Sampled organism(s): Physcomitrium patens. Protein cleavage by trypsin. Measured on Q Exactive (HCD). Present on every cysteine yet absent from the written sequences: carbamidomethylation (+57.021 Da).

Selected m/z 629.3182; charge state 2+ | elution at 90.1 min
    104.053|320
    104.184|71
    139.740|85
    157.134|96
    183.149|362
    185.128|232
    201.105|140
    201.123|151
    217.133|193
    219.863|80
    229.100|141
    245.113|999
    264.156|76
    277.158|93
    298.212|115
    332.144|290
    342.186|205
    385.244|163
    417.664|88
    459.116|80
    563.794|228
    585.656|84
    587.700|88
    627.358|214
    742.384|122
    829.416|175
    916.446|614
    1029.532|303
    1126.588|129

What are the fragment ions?
627.358 [y5+], 742.384 [y6+], 829.416 [y7+], 916.446 [y8+], 1029.532 [y9+], 1126.588 [y10+], 563.794 [y10++], 229.100 [b2+], 342.186 [b3+], 201.105 [a2+], 201.123 [int(IS)], 104.053 [imm(M)]

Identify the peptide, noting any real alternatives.
MPISSDLQNPR (very strong)